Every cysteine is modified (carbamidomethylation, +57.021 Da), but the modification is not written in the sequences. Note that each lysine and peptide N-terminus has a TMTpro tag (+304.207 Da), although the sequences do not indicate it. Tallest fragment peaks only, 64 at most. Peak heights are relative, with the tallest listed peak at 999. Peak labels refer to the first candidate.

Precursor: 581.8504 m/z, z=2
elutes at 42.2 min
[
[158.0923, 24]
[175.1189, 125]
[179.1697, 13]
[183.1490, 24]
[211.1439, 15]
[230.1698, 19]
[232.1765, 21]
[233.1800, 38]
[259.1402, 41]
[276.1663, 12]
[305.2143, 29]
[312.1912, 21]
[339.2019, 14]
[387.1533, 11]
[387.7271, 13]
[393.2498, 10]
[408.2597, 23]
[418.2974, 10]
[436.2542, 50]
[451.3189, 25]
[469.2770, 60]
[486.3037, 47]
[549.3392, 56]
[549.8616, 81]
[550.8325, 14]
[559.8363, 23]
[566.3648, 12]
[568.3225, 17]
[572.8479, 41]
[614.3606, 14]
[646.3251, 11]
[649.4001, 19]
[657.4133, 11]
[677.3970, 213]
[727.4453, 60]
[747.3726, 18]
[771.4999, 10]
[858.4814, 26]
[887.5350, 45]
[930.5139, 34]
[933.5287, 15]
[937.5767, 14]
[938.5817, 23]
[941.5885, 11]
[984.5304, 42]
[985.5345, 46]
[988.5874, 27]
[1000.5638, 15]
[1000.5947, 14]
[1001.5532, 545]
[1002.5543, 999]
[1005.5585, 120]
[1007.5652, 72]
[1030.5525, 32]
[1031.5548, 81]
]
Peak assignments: y1 at 175.1189 | y2 at 276.1663 | y4 at 486.3037 | y5 at 614.3606 | y6 at 727.4453 | b1 at 436.2542 | b2 at 549.3392 | b3 at 677.3970 | b5 at 887.5350 | b6 at 988.5874 | y1-NH3 at 158.0923 | y2-NH3 at 259.1402 | y4-NH3 at 469.2770 | a1 at 408.2597 | a3 at 649.4001 | parent-H2O(2+) at 572.8479 | internal-PLT at 312.1912 | internal-LQP at 339.2019 | whole tag at 305.2143
ID: MLQPLTR (90%)
Modified residues: only the fixed ones; Molecular formula: C45[13C]7H92N12[15N]2O13S; Monoisotopic mass: 1161.6865 Da; Explained intensity: 27%; Bonds covered: 5 of 6; Protein: Serine-protein kinase ATM (Atm, Q62388); Location: 2032-2038; Measured neutral mass: 1161.686 Da; Stretches of unproven order: P4-L5

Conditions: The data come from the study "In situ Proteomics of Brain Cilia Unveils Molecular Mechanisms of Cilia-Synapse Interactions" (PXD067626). The sample comes from Mus musculus. Sample conditions: extract: streptavidin-enriched biotinylated proteins; fraction: fraction 10. The proteins underwent trypsin digestion. Method used for fragmentation: HCD.